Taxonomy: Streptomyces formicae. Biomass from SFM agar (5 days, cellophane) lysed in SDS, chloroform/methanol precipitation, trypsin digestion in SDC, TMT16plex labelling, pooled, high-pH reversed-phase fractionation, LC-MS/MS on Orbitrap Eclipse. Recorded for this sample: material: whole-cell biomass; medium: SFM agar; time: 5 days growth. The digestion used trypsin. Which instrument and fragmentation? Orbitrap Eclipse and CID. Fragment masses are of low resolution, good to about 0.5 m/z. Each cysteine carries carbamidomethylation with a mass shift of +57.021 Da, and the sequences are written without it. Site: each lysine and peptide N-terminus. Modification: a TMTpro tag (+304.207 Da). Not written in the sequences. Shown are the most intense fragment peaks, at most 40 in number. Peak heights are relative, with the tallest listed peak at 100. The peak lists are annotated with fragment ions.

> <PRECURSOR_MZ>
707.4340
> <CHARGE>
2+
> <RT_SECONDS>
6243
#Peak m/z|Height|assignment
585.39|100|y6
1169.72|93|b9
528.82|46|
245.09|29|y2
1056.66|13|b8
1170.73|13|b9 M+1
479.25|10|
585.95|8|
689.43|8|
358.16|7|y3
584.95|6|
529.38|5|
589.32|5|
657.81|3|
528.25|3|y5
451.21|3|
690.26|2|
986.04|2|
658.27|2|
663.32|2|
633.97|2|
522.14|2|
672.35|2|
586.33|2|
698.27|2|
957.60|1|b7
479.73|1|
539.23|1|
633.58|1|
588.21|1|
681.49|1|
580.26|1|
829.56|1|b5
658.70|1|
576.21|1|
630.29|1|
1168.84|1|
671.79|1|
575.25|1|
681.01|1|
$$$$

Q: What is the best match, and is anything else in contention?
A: {"VLQALGAVIPE": "99%"}

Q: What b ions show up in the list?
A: b5, b7, b8 and b9.